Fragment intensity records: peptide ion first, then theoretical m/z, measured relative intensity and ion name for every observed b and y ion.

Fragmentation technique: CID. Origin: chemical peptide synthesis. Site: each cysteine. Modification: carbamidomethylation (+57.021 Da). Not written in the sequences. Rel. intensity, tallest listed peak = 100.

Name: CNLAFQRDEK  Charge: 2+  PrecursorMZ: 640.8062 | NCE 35
(275.08 14) b2+, (276.16 23) y2+
(388.16 19) b3+, (391.18 2) y3+
(447.23 1) y7++, (459.20 6) b4+
(503.23 1) b8++, (503.77 5) y8++
(547.28 10) y4+, (560.79 5) y9++
(567.75 2) b9++, (606.27 3) b5+
(675.34 11) y5+, (734.33 1) b6+
(822.41 28) y6+, (890.43 4) b7+
(893.45 32) y7+, (1005.46 100) b8+
(1006.53 40) y8+, (1134.50 18) b9+

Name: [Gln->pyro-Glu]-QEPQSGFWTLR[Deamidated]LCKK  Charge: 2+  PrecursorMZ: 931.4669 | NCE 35
(275.21 6) y2+, (435.24 25) y3+
(466.19 11) b4+, (548.32 95) y4+
(553.23 5) b5+, (610.25 8) b6+
(655.36 6) y10++, (698.87 9) y11++
(705.41 35) y5+, (714.35 3) b12++
(757.32 41) b7+, (762.90 2) y12++
(794.37 7) b13++, (811.43 100) y13++
(818.49 16) y6+, (858.41 5) b14++
(875.95 8) y14++, (919.54 34) y7+
(943.39 21) b8+, (1044.44 22) b9+
(1105.62 36) y8+, (1157.53 8) b10+
(1252.69 14) y9+, (1309.71 14) y10+
(1396.74 11) y11+, (1427.70 5) b12+
(1524.80 3) y12+, (1587.73 3) b13+

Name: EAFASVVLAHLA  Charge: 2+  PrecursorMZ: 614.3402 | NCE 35
(201.09 4) b2+, (203.14 11) y2+
(340.20 49) y3+, (348.16 8) b3+
(411.24 52) y4+, (419.19 9) b4+
(440.77 5) y9++, (506.22 11) b5+
(513.27 42) b10++, (514.30 37) y10++
(524.32 100) y5+, (549.82 6) y11++
(569.82 59) b11++, (605.29 12) b6+
(623.39 79) y6+, (704.36 30) b7+
(722.46 36) y7+, (809.49 54) y8+
(817.45 23) b8+, (880.53 23) y9+
(888.48 20) b9+, (1025.54 50) b10+
(1027.59 16) y10+

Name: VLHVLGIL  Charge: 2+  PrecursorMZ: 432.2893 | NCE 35
(132.10 16) y1+, (213.16 2) b2+
(245.19 3) y2+, (302.21 3) y3+
(350.22 2) b3+, (366.74 18) b7++
(415.29 4) y4+, (449.29 3) b4+
(514.36 1) y5+, (562.37 10) b5+
(619.39 11) b6+, (651.42 3) y6+
(732.48 100) b7+

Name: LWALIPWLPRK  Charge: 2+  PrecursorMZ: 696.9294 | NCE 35
(300.17 5) b2+, (371.21 13) b3+
(398.75 2) y6++, (400.27 5) y3+
(484.29 25) b4+, (511.83 1) y8++
(513.35 2) y4+, (547.35 7) y9++
(597.38 23) b5+, (640.39 3) y10++
(796.48 100) y6+, (880.51 2) b7+
(909.57 12) y7+, (993.59 3) b8+
(1022.65 4) y8+, (1093.69 7) y9+

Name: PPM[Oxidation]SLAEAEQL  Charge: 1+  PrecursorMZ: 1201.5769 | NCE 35
(342.15 4) b3+, (389.20 1) y3+
(429.18 6) b4+, (460.24 3) y4+
(542.26 12) b5+, (589.28 2) y5+
(613.30 22) b6+, (660.32 6) y6+
(742.34 40) b7+, (773.40 3) y7+
(813.38 38) b8+, (860.44 11) y8+
(942.42 79) b9+, (1007.47 16) y9+
(1070.48 100) b10+, (1104.52 15) y10+

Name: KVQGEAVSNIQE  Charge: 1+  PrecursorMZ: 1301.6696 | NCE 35
(542.29 8) b5+, (590.28 2) y5+
(613.33 11) b6+, (689.35 1) y6+
(712.40 40) b7+, (760.38 2) y7+
(799.43 19) b8+, (913.47 24) b9+
(946.45 5) y9+, (1026.56 100) b10+
(1074.51 7) y10+, (1154.62 62) b11+
(1173.57 5) y11+

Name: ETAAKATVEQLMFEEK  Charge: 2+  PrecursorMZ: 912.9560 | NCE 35
(276.16 6) y2+, (386.71 6) b8++
(552.27 22) y4+, (572.30 56) b6+
(673.35 11) b7+, (683.31 28) y5+
(710.86 6) b13++, (726.87 22) y12++
(762.39 17) y13++, (772.42 33) b8+
(775.38 39) b14++, (796.39 22) y6+
(797.91 17) y14++, (839.90 17) b15++
(848.43 50) y15++, (901.46 6) b9+
(924.45 11) y7+, (1029.52 6) b10+
(1053.49 50) y8+, (1142.61 17) b11+
(1152.56 39) y9+, (1253.61 78) y10+
(1273.65 17) b12+, (1324.65 100) y11+
(1420.71 17) b13+, (1452.74 22) y12+
(1549.76 22) b14+, (1678.80 17) b15+

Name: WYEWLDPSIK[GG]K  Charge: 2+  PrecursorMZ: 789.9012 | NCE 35
(350.15 8) b2+, (389.25 7) y2+
(479.19 18) b3+, (502.33 3) y3+
(550.81 1) y8++, (589.37 3) y4+
(615.33 6) y9++, (665.27 10) b4+
(686.42 100) y5+, (696.86 5) y10++
(716.85 1) b10++, (778.36 16) b5+
(801.45 30) y6+, (893.38 36) b6+
(914.53 27) y7+, (1077.47 1) b8+
(1100.61 26) y8+, (1190.55 4) b9+
(1229.65 22) y9+, (1432.69 6) b10+